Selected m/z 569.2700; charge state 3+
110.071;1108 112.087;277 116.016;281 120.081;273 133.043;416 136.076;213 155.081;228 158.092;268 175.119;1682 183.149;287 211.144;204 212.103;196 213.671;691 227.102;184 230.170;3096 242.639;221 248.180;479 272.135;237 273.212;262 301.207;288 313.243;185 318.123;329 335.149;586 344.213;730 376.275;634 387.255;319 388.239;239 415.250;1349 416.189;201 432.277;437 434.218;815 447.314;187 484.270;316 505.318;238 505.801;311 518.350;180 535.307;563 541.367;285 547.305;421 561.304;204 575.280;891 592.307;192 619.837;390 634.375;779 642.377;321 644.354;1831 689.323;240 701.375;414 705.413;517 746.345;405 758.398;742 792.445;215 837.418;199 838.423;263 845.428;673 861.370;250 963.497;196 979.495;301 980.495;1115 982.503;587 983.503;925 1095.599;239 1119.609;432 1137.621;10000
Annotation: [(175.12, "y1"), (335.15, "y2"), (434.22, "y3"), (547.31, "y4"), (644.35, "y5"), (701.38, "y6"), (758.40, "y7"), (845.43, "y8"), (344.21, "b1"), (415.25, "b2"), (575.28, "b3"), (689.32, "b4"), (746.35, "b5"), (861.37, "b6"), (158.09, "y1-NH3"), (318.12, "y2-NH3"), (387.26, "a2"), (212.10, "internal-GGP"), (112.09, "imm. R-NH3"), (133.04, "imm. C(cam)"), (230.17, "cleaved tag")]
Best hit: [+229.1629]-NAC[+57.0215]NGDSGGPLVC[+57.0215]R - 0.99
Theoretical neutral mass: 1704.7875 Da
Mass error: +0.4 ppm
Bond coverage: 13 of 13
Protein match: Kallikrein-7 (KLK7, P49862)
Location: 199-212
Precursor neutral mass: 1704.788 Da
Order not shown by the fragments: none

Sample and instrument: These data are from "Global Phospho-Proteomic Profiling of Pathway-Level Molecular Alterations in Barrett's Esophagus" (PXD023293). Sample source (organism): Homo sapiens. Sample conditions: material: esophageal biopsy; multiplexed: Barrett's esophagus, paired adjacent normal and non-Barrett's control biopsies. enzyme=trypsin. Measurements were performed with Q Exactive HF-X as the instrument. Note that fragments of known charge are reported as if singly charged.